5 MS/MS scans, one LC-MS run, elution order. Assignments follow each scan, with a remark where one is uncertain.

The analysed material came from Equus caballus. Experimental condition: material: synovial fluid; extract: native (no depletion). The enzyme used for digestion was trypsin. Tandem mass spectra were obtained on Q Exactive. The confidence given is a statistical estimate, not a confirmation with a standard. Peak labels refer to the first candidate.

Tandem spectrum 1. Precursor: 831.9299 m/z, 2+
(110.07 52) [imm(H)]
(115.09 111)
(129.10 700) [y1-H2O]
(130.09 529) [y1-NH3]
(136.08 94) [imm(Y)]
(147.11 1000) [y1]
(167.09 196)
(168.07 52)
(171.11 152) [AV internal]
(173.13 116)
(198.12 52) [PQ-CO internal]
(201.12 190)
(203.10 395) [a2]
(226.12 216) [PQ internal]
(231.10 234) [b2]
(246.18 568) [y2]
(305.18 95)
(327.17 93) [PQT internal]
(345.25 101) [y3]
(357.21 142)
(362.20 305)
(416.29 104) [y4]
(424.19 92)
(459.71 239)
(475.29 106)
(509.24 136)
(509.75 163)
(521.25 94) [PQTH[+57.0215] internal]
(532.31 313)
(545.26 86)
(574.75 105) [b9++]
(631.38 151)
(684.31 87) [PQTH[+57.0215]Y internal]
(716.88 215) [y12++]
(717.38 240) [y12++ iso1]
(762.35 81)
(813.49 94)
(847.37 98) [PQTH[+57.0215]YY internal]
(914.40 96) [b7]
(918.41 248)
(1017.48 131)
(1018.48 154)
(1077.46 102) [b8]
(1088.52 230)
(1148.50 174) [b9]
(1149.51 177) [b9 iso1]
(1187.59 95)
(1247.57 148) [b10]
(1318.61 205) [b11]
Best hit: TEPQTH[+57.0215]YYAVAVVK
Probability: 0.70
Close rivals: something else (prob. 0.30)
Measured neutral mass: 1661.845 Da

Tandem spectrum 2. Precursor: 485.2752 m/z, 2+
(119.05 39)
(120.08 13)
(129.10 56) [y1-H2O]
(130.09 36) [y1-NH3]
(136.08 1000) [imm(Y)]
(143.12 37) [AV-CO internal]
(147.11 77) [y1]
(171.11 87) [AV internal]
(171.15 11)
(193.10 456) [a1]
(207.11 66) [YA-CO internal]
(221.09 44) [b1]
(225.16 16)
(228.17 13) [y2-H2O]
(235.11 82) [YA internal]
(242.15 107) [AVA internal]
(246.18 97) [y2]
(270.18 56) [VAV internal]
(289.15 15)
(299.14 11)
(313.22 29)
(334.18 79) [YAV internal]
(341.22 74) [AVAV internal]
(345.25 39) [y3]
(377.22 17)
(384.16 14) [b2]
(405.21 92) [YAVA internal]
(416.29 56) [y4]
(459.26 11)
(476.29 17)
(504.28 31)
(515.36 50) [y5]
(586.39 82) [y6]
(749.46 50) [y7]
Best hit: [+57.0215]-YYAVAVVK
Probability: 0.90
Modified residues: carbamidomethylation on the N-terminus; Bond coverage: 7 of 7; Measured neutral mass: 968.536 Da

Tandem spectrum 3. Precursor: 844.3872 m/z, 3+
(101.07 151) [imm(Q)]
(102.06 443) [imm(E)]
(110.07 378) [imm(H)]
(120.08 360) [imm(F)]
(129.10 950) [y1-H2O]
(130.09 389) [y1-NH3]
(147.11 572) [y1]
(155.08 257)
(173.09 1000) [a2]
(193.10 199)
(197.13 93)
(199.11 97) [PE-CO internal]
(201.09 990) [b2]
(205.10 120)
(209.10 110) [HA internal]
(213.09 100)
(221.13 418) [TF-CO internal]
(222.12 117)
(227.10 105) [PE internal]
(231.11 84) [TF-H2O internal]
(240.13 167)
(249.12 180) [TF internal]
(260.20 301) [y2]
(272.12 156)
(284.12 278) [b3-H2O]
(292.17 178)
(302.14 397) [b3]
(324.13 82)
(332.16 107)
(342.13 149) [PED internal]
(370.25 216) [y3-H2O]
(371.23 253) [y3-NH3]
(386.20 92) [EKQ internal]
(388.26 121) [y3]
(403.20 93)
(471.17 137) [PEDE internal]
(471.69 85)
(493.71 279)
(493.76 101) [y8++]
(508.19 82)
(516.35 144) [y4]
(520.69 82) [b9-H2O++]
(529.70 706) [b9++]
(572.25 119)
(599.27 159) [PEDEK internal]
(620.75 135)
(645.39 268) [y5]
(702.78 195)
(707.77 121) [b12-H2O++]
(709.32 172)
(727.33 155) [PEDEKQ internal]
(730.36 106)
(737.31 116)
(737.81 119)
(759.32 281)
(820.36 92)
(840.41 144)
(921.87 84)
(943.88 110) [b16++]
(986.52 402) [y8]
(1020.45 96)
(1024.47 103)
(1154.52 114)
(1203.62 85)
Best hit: AETFTFHADIC[+57.0215]TLPEDEKQIK + a calcium ion in place of two protons (+37.947 Da) (site open)
Probability: 0.40
Close rivals: something else (prob. 0.60)
Measured neutral mass: 2530.140 Da

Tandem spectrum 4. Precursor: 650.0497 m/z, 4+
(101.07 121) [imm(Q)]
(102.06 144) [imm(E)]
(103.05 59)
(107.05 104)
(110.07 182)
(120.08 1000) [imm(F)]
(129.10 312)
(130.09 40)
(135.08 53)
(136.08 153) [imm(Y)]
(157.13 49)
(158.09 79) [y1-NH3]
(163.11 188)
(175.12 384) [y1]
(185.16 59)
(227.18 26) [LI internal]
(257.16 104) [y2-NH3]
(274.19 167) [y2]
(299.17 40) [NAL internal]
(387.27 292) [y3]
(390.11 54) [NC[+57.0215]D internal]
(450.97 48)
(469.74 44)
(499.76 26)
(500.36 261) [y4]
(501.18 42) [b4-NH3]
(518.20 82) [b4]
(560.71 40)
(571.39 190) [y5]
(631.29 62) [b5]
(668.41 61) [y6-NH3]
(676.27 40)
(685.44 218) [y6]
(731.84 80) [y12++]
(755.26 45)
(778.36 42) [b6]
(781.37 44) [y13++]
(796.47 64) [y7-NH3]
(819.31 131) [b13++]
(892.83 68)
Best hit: KNC[+57.0215]DLFEEVGEYDFQNALIVR plus a calcium ion in place of two protons (+37.947 Da), site not determined
Probability: 0.90
Protein match: Albumin (ALB, P35747); Measured neutral mass: 2596.170 Da

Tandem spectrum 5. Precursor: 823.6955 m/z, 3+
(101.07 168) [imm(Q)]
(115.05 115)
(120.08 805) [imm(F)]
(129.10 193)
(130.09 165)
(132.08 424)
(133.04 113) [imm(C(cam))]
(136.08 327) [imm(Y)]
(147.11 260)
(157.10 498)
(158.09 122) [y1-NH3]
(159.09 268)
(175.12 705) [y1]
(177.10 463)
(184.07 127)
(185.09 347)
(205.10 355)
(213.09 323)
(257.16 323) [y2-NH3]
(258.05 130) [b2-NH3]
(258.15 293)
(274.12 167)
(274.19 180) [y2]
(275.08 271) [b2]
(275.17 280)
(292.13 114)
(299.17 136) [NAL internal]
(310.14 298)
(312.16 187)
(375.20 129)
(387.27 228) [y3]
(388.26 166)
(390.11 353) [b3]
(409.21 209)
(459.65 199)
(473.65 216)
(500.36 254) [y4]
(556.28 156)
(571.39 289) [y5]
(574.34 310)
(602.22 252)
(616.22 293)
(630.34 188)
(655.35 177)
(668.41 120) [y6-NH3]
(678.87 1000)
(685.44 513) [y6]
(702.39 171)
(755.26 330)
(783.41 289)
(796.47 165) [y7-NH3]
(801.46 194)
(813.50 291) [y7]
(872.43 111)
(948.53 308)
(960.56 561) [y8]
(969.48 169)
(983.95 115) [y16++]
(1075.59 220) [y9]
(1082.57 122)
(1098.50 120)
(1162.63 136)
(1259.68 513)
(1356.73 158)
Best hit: NC[+57.0215]DLFEEVGEYDFQNALIVR with a calcium ion in place of two protons (+37.947 Da) (unlocalised)
Probability: 0.90
Protein match: Albumin (ALB, P35747); Measured neutral mass: 2468.065 Da